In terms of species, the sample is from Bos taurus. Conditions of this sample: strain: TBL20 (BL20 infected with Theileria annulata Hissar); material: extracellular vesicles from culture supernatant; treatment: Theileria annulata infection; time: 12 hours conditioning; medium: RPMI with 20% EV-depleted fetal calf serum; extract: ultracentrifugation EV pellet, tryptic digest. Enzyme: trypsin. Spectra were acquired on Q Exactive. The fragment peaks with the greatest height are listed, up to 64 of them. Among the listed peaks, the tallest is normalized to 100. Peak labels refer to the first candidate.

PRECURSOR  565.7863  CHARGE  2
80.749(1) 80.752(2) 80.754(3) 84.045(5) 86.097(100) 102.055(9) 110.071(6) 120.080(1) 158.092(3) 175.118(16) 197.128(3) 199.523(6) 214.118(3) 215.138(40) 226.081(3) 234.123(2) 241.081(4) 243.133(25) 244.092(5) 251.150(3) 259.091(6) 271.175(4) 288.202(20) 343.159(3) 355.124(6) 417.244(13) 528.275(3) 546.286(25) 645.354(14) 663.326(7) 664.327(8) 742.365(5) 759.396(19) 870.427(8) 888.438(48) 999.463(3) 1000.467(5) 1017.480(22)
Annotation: y1+ +R (175.118), y2+ +L (288.202), y3+ +E (417.244), y4+ +E (546.286), y5+ +V (645.354), y6+ +N (759.396), y7+ +E (888.438), y8+ +E (1017.480), b2+ +IE (243.133), y1-NH3+ (158.092), y2-NH3+ (271.175), y4-H2O+ (528.275), y6-NH3+ (742.365), y7-H2O+ (870.427), y8-H2O+ (999.463), a2+ (215.138), int(NV) (214.118), int(EN-H2O) (226.081), int(EE-H2O) (241.081), int(EN) (244.092), int(EE) (259.091), int(ENV) (343.159), imm E-H2O (84.045), imm L/I (86.097), imm E (102.055)
Leading candidate: IEENVEELR (very high, 99%)
Chemical formula: C47H79N13O19
Bond coverage: 8 of 8
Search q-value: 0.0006
Taxon: Bos taurus